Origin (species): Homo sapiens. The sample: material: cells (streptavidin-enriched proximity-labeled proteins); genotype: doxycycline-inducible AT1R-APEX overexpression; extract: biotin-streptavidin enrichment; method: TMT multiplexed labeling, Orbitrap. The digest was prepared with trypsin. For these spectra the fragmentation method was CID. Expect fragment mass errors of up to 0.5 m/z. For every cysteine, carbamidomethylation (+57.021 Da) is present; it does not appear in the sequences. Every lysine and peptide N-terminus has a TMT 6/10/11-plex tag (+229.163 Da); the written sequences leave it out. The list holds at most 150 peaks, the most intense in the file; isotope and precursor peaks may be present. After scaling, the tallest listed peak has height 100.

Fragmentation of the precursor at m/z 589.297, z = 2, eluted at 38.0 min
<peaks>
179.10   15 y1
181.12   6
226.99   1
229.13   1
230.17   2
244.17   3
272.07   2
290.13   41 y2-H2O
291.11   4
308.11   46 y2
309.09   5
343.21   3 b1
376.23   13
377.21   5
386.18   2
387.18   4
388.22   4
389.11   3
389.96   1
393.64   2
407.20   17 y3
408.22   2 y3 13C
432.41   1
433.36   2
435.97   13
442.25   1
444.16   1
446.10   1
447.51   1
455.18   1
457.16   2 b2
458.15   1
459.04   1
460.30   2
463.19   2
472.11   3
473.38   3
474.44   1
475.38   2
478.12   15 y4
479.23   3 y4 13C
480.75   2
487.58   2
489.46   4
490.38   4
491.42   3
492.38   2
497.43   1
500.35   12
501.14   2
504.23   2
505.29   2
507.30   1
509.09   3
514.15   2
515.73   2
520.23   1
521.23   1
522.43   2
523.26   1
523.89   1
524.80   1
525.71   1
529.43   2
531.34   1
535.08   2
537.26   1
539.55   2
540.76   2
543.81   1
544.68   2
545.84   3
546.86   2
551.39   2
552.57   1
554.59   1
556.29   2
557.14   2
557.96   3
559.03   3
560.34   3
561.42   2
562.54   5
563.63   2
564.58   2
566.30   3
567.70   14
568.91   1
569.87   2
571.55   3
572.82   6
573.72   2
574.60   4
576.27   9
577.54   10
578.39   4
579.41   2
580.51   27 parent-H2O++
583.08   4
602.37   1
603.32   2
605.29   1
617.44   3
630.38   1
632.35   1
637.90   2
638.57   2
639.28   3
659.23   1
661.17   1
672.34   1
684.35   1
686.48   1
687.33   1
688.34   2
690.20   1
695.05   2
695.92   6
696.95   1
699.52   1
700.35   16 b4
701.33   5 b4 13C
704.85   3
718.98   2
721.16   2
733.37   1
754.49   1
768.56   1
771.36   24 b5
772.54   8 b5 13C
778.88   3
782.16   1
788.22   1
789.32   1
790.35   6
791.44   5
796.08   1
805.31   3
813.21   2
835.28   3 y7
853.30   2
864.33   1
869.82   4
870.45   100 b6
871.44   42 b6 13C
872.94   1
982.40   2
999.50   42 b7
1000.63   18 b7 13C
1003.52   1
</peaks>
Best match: INGWAVEC
Confidence: high
Molecular formula: C49[13C]4H81N12[15N]O15S | Monoisotopic mass: 1176.5800 Da | Share of listed intensity explained: 56% | Bond coverage: 6 of 7 | Source protein: Propionyl-CoA carboxylase alpha chain, mitochondrial (PCCA, P05165) | Position in protein: 391-398 | Observed mass: 1176.579 Da | Termini: one end was not made by the enzyme | Order not shown by the fragments: G3-W4